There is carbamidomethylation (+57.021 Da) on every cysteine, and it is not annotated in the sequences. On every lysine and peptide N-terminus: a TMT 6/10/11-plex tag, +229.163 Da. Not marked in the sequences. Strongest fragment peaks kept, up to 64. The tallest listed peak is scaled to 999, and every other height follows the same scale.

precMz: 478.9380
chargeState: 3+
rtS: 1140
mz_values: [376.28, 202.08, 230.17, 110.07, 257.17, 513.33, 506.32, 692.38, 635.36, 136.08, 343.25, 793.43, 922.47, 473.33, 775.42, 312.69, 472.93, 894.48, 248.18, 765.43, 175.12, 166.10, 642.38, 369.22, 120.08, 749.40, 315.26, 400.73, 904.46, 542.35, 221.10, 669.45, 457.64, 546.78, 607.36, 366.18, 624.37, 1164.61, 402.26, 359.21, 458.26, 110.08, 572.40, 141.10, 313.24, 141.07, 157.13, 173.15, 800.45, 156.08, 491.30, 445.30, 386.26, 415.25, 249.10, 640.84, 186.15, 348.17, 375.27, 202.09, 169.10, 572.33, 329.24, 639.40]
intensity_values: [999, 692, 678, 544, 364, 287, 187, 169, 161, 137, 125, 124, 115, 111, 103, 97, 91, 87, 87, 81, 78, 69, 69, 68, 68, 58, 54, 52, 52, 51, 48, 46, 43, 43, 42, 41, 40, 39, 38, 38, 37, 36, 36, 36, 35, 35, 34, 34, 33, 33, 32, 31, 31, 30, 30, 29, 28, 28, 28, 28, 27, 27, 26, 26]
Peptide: LYEGTEHK (0.99)
Modified residues: only the fixed ones; Molecular formula: C59[13C]8H105N13[15N]2O19; Theoretical neutral mass: 1433.7920 Da; Error: +0.1 ppm; Backbone bonds with an ion: 7 of 7; Order not fixed by the main ion series: none
Peaks accounted for: 110.07 (immonium H), 136.08 (immonium Y), 230.17 (whole tag), 257.17 (y2++), 312.69 (y3-H2O++), 315.26 (a1), 343.25 (b1), 376.28 (y1), 400.73 (y5++), 472.93 (prec-H2O+++), 506.32 (b2), 513.33 (y2), 546.78 (y7++), 607.36 (a3), 624.37 (y3-H2O), 635.36 (b3), 642.38 (y3), 692.38 (b4), 765.43 (a5), 775.42 (b5-H2O), 793.43 (b5), 800.45 (y5), 894.48 (a6), 904.46 (b6-H2O), 922.47 (b6)

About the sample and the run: The sample originates from Chryseobacterium sp. P567. Sample details: strain: WX1; material: cells; time: 24 h; medium: doxycycline degradation medium. Digestion: trypsin. Spectra were acquired by HCD fragmentation; the instrument was Orbitrap Exploris 480.